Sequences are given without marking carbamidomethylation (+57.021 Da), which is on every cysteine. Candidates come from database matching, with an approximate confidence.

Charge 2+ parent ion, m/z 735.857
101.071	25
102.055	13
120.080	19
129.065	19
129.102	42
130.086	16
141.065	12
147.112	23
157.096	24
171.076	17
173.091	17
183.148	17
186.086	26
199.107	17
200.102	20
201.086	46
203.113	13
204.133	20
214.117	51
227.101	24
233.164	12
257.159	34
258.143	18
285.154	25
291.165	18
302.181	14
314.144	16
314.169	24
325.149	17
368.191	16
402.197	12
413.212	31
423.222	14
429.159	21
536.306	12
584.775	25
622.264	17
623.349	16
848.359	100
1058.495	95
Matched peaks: 147.11 y1, 204.13 y2, 291.17 y3, 622.26 y6, 848.36 y8, 1058.50 y10, 157.10 b2, 214.12 b3, 285.15 b4, 413.21 b5, 623.35 b7, 130.09 y1-NH3, 402.20 y4-H2O, 584.78 y11-H2O++, 129.10 a2, 257.16 a4, 129.07 GA internal, 186.09 GGA internal, 199.11 PE-CO internal, 200.10 AQ internal, 227.10 PE internal, 314.14 GGAQ internal, 429.16 PESD internal, 101.07 imm(Q), 102.06 imm(E)
Sequence: VGGAQPIPESDESGK (firm)
Mods: none | Theoretical neutral mass: 1469.6998 Da | Explained intensity: 73% | Backbone bonds with an ion: 9 of 14 | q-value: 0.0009 | Order taken from the database: V1-G2, P6-I7, P8-E9, S10-E12

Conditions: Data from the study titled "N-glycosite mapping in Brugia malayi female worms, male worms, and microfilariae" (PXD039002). The sample under study is from Brugia malayi. Peptides were produced with trypsin as the protease. Instrument: Q Exactive (fragmentation by HCD).